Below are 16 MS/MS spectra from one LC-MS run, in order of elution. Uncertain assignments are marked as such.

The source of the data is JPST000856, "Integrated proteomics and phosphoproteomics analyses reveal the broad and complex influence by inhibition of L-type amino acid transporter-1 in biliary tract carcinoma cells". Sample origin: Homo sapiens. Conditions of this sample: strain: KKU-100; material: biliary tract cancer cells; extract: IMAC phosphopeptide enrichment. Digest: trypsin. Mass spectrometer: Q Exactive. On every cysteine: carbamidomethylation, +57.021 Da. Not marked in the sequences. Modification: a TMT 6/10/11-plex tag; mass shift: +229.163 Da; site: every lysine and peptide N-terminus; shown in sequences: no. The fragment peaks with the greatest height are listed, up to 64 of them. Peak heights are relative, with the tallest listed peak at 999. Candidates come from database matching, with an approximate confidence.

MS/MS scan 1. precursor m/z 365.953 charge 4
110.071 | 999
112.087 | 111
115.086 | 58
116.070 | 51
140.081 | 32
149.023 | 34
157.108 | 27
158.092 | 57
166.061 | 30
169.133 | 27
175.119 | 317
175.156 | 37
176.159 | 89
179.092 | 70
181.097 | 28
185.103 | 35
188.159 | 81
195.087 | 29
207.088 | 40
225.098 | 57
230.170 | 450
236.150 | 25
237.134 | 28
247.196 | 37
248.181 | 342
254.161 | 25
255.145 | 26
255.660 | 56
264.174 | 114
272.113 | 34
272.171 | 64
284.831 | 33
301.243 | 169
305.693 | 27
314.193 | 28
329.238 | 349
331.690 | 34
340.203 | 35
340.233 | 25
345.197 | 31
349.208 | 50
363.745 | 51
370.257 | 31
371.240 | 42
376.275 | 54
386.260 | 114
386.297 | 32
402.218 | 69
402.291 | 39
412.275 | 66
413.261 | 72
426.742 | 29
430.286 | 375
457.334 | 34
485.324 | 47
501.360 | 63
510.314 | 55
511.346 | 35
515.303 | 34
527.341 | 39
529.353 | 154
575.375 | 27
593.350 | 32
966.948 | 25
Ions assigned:
175.119 y1 +R
527.341 y4 +PVR
264.174 y4++
329.238 b1 +V
430.286 b2 +T
529.353 b3 +V
157.108 y1-H2O
158.092 y1-NH3
314.193 y2-NH3
413.261 y3-NH3
510.314 y4-NH3
255.660 y4-NH3++
305.693 y5-H3PO4++
349.208 y6-H3PO4++
412.275 b2-H2O
511.346 b3-H2O
301.243 a1
402.291 a2
501.360 a3
207.088 HS-H2O internal
225.098 HS internal
237.134 VH internal
110.071 H immonium
112.087 R-NH3 immonium
230.170 tag ion
Candidate: VTVHST(ph)PVRR
Certainty: highly likely, 85%
Alternatives: VTVHS(ph)TPVRR (less likely, 10%)
The site of the modification is ambiguous.

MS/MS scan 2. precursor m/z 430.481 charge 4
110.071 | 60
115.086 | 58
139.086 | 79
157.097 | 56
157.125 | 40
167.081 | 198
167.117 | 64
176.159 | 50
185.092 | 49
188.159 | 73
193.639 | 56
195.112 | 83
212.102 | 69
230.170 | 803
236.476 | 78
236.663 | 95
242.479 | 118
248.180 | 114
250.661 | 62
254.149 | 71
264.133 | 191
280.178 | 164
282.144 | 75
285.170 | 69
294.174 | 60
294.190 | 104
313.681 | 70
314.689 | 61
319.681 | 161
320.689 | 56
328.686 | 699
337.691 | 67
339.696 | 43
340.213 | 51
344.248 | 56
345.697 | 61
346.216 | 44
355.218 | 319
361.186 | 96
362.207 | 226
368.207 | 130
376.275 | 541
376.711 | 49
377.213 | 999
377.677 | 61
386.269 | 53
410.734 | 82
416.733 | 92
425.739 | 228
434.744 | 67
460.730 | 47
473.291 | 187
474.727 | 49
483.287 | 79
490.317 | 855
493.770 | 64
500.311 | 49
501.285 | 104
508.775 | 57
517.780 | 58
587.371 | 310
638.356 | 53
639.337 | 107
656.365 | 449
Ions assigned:
376.275 y1 +K
490.317 y2 +N
587.371 y3 +P
294.190 y3++
483.287 y7++
386.269 b1 +R
193.639 b1++
500.311 b2 +N
250.661 b2++
294.174 b3++ +S
377.677 b4++ +S(ph)
474.727 b6++ +PP
473.291 y2-NH3
285.170 b3-H2O++
656.365 b4-H3PO4
328.686 b4-H3PO4++
377.213 b5-H3PO4++
425.739 b6-H3PO4++
517.780 b8-H3PO4++
157.097 PS-CO internal
167.081 PS-H2O internal
167.117 PP-CO internal
185.092 PS internal
195.112 PP internal
212.102 PN internal
264.133 PPS-H2O internal
282.144 PPS internal
230.170 tag ion
Candidate: RNSS(ph)PPPSPNK
Certainty: more likely than not, 65%
Alternatives: RNS(ph)SPPPSPNK (less likely, 35%)
The site of the modification is ambiguous.

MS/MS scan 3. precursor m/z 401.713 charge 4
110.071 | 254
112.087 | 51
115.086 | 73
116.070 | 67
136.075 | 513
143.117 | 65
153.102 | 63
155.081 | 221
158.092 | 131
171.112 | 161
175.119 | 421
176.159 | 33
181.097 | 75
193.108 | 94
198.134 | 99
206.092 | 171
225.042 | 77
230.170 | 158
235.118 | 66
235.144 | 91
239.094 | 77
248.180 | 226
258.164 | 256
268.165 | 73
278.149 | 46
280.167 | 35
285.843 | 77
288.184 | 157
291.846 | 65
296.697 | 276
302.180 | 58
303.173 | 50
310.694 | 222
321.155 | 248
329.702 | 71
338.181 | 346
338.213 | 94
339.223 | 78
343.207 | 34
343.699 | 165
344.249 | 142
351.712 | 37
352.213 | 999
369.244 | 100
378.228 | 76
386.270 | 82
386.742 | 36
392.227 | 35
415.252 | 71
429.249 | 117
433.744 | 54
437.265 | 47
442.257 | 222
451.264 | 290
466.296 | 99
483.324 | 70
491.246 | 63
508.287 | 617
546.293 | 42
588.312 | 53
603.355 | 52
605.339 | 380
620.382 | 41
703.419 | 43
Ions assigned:
175.119 y1 +R
386.270 b1 +R
483.324 b2 +P
158.092 y1-NH3
343.207 y6-H3PO4++
466.296 b2-NH3
110.071 H immonium
112.087 R-NH3 immonium
230.170 tag ion
Candidate: RPGHGSLTNIS(ph)R
Certainty: about even, 50%
Alternatives: RPGHGSLT(ph)NISR (less likely, 15%); RPGHGS(ph)LTNISR (less likely, 15%)
The site of the modification is ambiguous.

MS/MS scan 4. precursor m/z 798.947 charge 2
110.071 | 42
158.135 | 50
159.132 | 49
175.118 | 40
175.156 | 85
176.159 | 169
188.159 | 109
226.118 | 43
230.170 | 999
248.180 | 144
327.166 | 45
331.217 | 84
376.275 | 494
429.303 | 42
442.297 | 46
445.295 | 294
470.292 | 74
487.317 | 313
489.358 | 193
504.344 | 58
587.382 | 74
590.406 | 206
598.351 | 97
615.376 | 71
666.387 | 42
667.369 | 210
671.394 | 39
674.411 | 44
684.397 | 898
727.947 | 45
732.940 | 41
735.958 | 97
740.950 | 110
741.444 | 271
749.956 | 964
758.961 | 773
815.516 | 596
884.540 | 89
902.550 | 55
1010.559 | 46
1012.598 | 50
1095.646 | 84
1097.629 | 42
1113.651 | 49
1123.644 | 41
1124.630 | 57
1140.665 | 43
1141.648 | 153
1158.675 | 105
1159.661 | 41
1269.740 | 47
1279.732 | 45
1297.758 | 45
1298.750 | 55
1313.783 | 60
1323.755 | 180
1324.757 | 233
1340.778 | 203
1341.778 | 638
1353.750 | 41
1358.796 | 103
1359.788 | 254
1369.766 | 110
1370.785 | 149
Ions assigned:
376.275 y1 +K
489.358 y2 +L
590.406 y3 +T
815.516 y5 +PQ
331.217 b1 +T
487.317 b2 +R
615.376 b3 +Q
884.540 y6-H3PO4
1012.598 y7-H3PO4
470.292 b2-NH3
598.351 b3-NH3
684.397 b4-H3PO4
1010.559 b7-H3PO4
1123.644 b8-H3PO4
587.382 a3
749.956 prec-H3PO4++
327.166 PQT internal
230.170 tag ion
Candidate: TRQS(ph)PQTLK
Certainty: almost certain, 99%

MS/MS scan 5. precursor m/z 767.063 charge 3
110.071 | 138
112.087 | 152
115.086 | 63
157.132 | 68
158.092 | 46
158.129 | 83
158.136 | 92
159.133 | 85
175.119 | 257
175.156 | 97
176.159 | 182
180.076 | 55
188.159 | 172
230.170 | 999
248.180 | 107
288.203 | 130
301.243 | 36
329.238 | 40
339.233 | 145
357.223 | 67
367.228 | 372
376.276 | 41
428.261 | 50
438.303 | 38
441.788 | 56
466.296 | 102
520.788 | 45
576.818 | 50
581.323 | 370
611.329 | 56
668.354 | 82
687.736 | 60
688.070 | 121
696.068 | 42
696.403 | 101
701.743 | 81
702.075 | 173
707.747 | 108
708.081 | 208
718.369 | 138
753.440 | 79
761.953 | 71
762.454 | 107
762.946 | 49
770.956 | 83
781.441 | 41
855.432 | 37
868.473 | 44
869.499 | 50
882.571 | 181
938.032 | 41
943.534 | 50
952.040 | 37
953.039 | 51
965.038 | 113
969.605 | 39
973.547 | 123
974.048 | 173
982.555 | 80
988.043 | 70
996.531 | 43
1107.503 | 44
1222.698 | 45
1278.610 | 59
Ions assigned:
175.119 y1 +R
288.203 y2 +L
367.228 b1 +H
466.296 b2 +V
581.323 b3 +D
668.354 b4 +S
781.441 b5 +L
868.473 b6 +S
996.531 b7 +Q
576.818 b8++ +R
158.092 y1-NH3
357.223 y3-H3PO4
428.261 y4-H3PO4
882.571 y6-H3PO4
441.788 y6-H3PO4++
611.329 b9-H3PO4++
339.233 a1
438.303 a2
753.440 a5
110.071 H immonium
112.087 R-NH3 immonium
230.170 tag ion
Candidate: HVDSLSQRS(ph)PKAS(ph)LR
Certainty: almost certain, 99%

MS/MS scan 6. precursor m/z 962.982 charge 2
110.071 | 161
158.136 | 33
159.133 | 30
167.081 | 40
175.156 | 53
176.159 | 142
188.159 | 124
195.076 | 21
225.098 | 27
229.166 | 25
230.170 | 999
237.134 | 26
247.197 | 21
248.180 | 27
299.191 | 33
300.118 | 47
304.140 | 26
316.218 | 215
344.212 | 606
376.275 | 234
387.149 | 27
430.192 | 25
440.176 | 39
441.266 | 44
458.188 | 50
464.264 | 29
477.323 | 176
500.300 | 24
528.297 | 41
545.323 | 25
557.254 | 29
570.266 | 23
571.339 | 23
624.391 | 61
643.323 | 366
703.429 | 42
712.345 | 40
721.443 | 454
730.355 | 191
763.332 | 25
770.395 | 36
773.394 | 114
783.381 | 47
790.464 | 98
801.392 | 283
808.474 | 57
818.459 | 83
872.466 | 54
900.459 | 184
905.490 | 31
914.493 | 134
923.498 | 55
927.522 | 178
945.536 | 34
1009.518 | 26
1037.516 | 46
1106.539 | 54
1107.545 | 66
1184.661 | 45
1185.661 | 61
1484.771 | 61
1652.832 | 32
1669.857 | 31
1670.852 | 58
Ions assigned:
376.275 y1 +K
477.323 y2 +T
624.391 y3 +F
721.443 y4 +P
344.212 b1 +N
441.266 b2 +P
528.297 b3 +S
643.323 b4 +D
730.355 b5 +S
801.392 b6 +A
900.459 b7 +V
1037.516 b8 +H
703.429 y4-H2O
790.464 y5-H3PO4
927.522 y6-H3PO4
464.264 y6-H3PO4++
1107.545 y7-NH3
1184.661 y9-H3PO4
712.345 b5-H2O
783.381 b6-H2O
1106.539 b9-H3PO4
316.218 a1
500.300 a3
773.394 a6
872.466 a7
1009.518 a8
237.134 VH internal
300.118 PSD internal
387.149 PSDS internal
458.188 PSDSA internal
557.254 PSDSAV internal
110.071 H immonium
230.170 tag ion
1185.661 y9-H3PO4 isotope
Candidate: NPSDSAVHS(ph)PFTK
Certainty: almost certain, 99%

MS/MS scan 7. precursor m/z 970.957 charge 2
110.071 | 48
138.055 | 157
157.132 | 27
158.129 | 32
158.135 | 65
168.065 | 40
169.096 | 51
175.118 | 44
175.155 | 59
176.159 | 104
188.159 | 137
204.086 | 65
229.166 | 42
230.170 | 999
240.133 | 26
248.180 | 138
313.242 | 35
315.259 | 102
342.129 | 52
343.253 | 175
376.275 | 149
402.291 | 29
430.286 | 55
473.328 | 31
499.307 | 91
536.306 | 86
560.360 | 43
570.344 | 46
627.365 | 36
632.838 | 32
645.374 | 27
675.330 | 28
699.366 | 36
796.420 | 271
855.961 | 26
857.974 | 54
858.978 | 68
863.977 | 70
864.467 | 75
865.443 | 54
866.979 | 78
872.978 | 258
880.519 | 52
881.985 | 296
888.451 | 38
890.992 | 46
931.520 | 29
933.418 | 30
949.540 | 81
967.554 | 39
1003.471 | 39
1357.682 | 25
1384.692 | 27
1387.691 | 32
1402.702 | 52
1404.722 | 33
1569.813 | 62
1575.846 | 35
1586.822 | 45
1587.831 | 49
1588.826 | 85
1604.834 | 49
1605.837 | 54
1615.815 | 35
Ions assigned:
376.275 y1 +K
536.306 y2 +C
699.366 y3 +Y
796.420 y4 +P
343.253 b1 +L
430.286 b2 +S
865.443 y5-H3PO4
499.307 b3-H3PO4
570.344 b4-H3PO4
627.365 b5-H3PO4
880.519 b7-H3PO4
315.259 a1
402.291 a2
230.170 tag ion
Candidate: LSS(ph)AGPRS(ph)PYCK
Certainty: almost certain, 98%

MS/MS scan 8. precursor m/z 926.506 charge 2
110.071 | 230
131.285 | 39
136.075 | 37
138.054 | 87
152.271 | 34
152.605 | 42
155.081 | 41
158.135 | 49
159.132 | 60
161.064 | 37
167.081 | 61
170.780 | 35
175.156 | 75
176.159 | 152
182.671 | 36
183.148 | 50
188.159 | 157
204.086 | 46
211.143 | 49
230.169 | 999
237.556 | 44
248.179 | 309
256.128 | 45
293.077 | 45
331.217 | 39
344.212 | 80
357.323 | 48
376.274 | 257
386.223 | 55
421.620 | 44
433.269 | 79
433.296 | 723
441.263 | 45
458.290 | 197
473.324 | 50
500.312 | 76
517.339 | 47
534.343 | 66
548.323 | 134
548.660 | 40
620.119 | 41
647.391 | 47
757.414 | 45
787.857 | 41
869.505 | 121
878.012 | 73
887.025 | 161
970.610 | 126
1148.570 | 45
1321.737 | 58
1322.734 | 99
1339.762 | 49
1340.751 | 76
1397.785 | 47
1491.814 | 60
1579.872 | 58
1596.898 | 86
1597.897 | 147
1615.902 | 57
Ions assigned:
376.274 y1 +K
433.296 y2 +G
548.323 y3 +D
647.391 y4 +V
970.610 y7 +PIL
344.212 b1 +N
500.312 b2 +R
1321.737 b10-H3PO4
230.169 tag ion
Candidate: NRSNT(ph)PILVDGK
Certainty: more likely than not, 75%
Alternatives: NRS(ph)NTPILVDGK (less likely, 25%)
The site of the modification is ambiguous.

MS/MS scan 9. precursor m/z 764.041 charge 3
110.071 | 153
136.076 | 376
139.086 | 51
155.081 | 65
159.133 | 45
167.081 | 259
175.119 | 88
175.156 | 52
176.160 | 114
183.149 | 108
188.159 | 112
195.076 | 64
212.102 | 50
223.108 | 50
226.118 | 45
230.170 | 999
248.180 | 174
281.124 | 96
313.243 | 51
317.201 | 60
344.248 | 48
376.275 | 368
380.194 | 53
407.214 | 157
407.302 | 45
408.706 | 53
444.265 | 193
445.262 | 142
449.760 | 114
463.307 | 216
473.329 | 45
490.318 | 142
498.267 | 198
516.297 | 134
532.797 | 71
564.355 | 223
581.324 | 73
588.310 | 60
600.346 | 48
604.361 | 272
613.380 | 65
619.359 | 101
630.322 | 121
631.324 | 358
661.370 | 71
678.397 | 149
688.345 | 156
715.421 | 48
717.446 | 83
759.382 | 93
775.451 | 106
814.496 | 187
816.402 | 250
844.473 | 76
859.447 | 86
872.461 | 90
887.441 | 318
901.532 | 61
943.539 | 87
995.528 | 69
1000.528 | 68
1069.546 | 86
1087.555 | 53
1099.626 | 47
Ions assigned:
376.275 y1 +K
490.318 y2 +N
604.361 y3 +N
717.446 y4 +L
814.496 y5 +P
901.532 y6 +S
1099.626 y8 +PT
630.322 b3-NH3
407.214 b5-H3PO4++
619.359 a3
230.170 tag ion
Candidate: RTCPS(ph)LS(ph)PTSPLNNK
Certainty: highly likely, 95%

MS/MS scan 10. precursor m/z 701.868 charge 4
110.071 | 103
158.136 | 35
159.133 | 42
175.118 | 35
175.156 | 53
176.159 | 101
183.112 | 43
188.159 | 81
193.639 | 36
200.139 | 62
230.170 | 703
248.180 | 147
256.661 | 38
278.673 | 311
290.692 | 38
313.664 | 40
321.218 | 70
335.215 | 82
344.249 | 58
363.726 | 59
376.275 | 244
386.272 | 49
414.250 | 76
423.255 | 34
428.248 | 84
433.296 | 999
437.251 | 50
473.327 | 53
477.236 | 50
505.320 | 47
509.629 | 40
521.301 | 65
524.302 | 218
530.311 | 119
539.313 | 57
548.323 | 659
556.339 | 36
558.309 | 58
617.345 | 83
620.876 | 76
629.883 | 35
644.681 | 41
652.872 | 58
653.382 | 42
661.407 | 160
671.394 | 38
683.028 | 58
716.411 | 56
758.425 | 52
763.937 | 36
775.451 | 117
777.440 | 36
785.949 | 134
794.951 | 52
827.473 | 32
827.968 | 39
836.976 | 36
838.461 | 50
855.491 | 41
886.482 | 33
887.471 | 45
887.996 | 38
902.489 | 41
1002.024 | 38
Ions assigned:
376.275 y1 +K
433.296 y2 +G
548.323 y3 +D
661.407 y4 +L
775.451 y5 +N
386.272 b1 +R
193.639 b1++
477.236 b6++
530.311 y3-H2O
758.425 y5-NH3
886.482 y6-H2O
887.471 y6-NH3
556.339 b3-H3PO4
278.673 b3-H3PO4++
335.215 b4-H3PO4++
363.726 b5-H3PO4++
855.491 b6-H3PO4
428.248 b6-H3PO4++
521.301 b8-H3PO4++
785.949 b11-H3PO4++
617.345 SKGD internal
230.170 tag ion
Candidate: RTS(ph)LGEVSKGDTMENLDGK
Certainty: more likely than not, 70%
Alternatives: RT(ph)SLGEVSKGDTMENLDGK (less likely, 30%)
The site of the modification is ambiguous.

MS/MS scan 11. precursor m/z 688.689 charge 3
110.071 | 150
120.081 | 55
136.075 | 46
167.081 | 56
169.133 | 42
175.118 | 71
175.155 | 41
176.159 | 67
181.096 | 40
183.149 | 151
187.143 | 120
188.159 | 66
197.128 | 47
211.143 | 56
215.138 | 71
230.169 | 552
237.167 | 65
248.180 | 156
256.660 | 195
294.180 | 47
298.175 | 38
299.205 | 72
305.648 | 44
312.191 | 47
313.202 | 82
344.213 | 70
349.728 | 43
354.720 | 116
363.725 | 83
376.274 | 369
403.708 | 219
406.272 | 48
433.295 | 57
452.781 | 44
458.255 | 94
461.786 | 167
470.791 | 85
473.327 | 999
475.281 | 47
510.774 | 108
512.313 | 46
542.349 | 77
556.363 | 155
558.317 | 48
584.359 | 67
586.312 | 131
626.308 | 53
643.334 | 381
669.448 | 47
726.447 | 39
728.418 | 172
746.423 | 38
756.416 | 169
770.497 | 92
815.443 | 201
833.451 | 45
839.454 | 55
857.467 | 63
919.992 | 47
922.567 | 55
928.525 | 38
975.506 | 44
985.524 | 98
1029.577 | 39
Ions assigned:
376.274 y1 +K
473.327 y2 +P
237.167 y2++
305.648 b3++ +RGS(ph)
542.349 y3-H3PO4
728.418 y5-H3PO4
815.443 y6-H3PO4
928.525 y7-H3PO4
1029.577 y8-H3PO4
512.313 b3-H3PO4
256.660 b3-H3PO4++
313.202 b4-H3PO4++
726.447 b5-H3PO4
363.725 b5-H3PO4++
403.708 b5-H2O++
470.791 b7-H3PO4++
510.774 b7-H2O++
187.143 LT-CO internal
197.128 LT-H2O internal
215.138 LT internal
230.169 tag ion
Candidate: RGS(ph)LTLTISGES(ph)PK
Certainty: highly likely, 85%
Alternatives: RGS(ph)LTLTIS(ph)GESPK (less likely, 10%)
The site of the modification is ambiguous.

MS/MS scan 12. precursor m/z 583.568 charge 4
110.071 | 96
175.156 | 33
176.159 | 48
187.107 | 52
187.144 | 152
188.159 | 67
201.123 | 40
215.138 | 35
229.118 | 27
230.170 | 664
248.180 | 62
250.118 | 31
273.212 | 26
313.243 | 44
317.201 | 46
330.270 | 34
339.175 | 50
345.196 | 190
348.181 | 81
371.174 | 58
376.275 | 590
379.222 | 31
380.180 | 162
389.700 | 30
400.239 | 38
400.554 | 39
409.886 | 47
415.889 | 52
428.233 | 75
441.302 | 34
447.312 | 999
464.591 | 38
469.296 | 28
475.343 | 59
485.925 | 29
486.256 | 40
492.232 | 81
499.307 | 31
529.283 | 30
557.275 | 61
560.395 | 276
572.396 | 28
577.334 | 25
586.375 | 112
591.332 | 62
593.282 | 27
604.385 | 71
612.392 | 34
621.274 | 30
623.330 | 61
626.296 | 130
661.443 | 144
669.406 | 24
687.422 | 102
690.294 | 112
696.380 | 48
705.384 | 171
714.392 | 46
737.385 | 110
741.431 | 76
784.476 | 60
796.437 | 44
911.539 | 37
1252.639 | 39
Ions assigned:
376.275 y1 +K
447.312 y2 +A
560.395 y3 +L
661.443 y4 +T
345.196 b1 +D
492.232 b2 +M(ox)
621.274 b3 +E
428.233 b2-CH4SO
557.275 b3-CH4SO
690.294 b4-H3PO4
623.330 b7-H3PO4++
737.385 b9-H3PO4++
317.201 a1
593.282 a3
187.144 TL-CO internal
201.123 VT internal
215.138 TL internal
229.118 LD internal
572.396 TKL internal
586.375 KLD internal
687.422 TKLD internal
784.476 PTKLD internal
230.170 tag ion
Candidate: DM(ox)ES(ph)PTKLDVTLAK
Certainty: highly likely, 95%

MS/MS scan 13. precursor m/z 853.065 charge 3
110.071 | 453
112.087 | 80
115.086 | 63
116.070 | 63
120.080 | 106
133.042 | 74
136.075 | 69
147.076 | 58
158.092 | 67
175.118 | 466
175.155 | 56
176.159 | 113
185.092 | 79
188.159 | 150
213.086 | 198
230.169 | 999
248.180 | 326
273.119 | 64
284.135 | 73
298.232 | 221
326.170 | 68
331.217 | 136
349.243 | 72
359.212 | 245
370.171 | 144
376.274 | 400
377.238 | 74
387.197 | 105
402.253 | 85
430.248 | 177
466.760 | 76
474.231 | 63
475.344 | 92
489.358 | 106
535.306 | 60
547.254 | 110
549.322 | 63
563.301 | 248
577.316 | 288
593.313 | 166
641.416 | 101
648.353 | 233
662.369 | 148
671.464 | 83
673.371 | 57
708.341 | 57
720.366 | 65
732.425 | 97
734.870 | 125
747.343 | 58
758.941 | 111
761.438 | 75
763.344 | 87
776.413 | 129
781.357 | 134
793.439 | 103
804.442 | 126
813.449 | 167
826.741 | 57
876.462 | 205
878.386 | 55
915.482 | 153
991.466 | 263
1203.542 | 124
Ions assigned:
175.118 y1 +R
387.197 y3 +PD
474.231 y4 +S
747.343 y6 +CL
878.386 y7 +M
991.466 y8 +L
1203.542 y10 +PD
359.212 b1 +E
430.248 b2 +A
577.316 b3 +F
648.353 b4 +A
776.413 b5 +Q
466.760 b6++ +R
158.092 y1-NH3
273.119 y2-NH3
370.171 y3-NH3
915.482 b6-NH3
593.313 b9-H3PO4++
734.870 b12-H3PO4++
331.217 a1
402.253 a2
549.322 a3
326.170 PDL internal
112.087 R-NH3 immonium
120.080 F immonium
133.042 C(cam) immonium
230.169 tag ion
Candidate: EAFAQRPSS(ph)APDLMCLSPDR
Certainty: more likely than not, 65%
Alternatives: EAFAQRPS(ph)SAPDLMCLSPDR (less likely, 35%)
The site of the modification is ambiguous.

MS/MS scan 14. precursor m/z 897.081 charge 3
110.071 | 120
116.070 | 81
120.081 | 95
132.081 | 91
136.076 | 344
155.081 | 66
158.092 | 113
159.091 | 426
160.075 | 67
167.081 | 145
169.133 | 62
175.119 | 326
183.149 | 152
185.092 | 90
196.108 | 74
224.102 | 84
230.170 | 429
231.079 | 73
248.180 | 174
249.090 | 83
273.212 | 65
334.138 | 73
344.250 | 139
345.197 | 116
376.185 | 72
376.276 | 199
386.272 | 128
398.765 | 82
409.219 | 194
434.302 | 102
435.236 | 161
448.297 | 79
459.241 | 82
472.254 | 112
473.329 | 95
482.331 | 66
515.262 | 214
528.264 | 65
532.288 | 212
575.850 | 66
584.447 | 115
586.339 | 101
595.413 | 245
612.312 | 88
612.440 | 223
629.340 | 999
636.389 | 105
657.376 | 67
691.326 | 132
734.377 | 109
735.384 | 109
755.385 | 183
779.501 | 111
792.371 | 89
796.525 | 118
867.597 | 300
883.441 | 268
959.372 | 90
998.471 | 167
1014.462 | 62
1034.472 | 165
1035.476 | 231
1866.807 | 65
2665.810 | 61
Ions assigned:
175.119 y1 +R
435.236 y3 +PY
532.288 y4 +P
629.340 y5 +P
386.272 b1 +R
612.440 b3 +LL
796.525 b5 +PS
398.765 b5++
448.297 b6++ +V
158.092 y1-NH3
515.262 y4-NH3
612.312 y5-NH3
755.385 y7-H3PO4
883.441 y9-H3PO4
998.471 y10-H3PO4
482.331 b2-NH3
595.413 b3-NH3
779.501 b5-NH3
575.850 b8-H3PO4++
584.447 a3
167.081 PS-H2O internal
185.092 PS internal
136.076 Y immonium
159.091 W immonium
230.170 tag ion
Candidate: RLLPSVWS(ph)ESEDGAGS(ph)PPPYR
Certainty: highly likely, 95%

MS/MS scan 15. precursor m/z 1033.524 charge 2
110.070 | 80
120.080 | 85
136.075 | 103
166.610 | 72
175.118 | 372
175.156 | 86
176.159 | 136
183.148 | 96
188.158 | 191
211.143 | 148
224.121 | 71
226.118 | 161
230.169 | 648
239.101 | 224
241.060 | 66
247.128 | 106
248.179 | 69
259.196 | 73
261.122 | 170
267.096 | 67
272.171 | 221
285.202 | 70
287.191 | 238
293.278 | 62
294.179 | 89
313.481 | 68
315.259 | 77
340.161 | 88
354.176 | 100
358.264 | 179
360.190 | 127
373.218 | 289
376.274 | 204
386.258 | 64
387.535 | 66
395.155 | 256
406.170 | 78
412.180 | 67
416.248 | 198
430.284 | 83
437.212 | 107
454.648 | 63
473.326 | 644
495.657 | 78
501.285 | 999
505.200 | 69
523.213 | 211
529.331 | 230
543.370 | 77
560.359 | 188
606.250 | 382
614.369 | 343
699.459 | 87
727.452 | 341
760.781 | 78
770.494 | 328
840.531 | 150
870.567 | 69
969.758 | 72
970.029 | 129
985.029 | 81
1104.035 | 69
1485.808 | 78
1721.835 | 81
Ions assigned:
175.118 y1 +R
373.218 y3 +PT
287.191 b1 +G
386.258 b2 +V
501.285 b3 +D
614.369 b4 +L
727.452 b5 +L
840.531 b6 +L
259.196 a1
358.264 a2
699.459 a5
230.169 tag ion
Candidate: GVDLLLEGVQGESS(ph)PTR
Certainty: more likely than not, 80%
Alternatives: GVDLLLEGVQGES(ph)SPTR (less likely, 15%)
The site of the modification is ambiguous.

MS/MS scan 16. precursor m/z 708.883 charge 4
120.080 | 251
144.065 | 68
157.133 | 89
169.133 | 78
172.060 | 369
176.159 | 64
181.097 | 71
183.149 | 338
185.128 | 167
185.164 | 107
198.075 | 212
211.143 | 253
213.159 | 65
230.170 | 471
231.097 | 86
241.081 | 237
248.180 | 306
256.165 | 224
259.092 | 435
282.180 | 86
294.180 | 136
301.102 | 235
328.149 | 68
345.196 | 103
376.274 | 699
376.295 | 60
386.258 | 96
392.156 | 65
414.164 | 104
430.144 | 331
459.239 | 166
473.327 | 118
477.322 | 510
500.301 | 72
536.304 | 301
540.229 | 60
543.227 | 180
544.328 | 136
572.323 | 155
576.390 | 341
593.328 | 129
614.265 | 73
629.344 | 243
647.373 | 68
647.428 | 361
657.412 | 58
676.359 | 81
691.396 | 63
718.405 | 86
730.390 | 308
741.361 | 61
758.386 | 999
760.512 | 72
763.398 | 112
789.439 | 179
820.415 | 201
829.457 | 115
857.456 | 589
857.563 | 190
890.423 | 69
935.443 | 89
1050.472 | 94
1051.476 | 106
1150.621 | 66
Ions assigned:
376.274 y1 +K
477.322 y2 +T
576.390 y3 +V
647.428 y4 +A
760.512 y5 +L
857.563 y6 +P
345.196 b1 +D
459.239 b2 +N
572.323 b3 +L
629.344 b4 +G
758.386 b5 +E
857.456 b6 +V
741.361 b5-NH3
1150.621 b9-H3PO4
544.328 a3
730.390 a5
829.457 a6
282.180 PLA internal
328.149 PTE internal
392.156 PLT(ph) internal
230.170 tag ion
Candidate: DNLGEVPLT(ph)PTEEASLPLAVTK
Certainty: more likely than not, 75%
Alternatives: DNLGEVPLTPTEEAS(ph)LPLAVTK (less likely, 10%); DNLGEVPLTPT(ph)EEASLPLAVTK (less likely, 10%)
The site of the modification is ambiguous.